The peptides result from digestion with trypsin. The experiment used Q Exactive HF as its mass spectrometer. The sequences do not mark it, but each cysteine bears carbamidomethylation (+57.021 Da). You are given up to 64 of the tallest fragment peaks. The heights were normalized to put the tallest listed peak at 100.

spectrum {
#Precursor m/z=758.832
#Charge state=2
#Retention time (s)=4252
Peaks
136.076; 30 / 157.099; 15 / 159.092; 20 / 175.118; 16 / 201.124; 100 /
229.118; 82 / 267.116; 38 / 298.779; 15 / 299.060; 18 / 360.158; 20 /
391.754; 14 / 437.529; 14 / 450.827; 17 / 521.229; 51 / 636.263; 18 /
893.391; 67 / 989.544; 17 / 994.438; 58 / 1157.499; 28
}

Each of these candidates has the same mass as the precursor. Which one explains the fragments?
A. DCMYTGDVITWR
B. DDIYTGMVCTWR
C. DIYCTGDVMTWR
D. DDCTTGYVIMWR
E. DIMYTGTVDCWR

Select E (DIMYTGTVDCWR). b and y ion matches: 1 for A, 1 for B, 2 for C, 1 for D and 7 for E.

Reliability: 0.99
Interpreted peaks: Imm-Y (136.076), Imm-W (159.092), y1 (175.118), a2 (201.124), b2 (229.118), b3 (360.158), y3 (521.229), y7 (893.391), y8 (994.438), y9 (1157.499)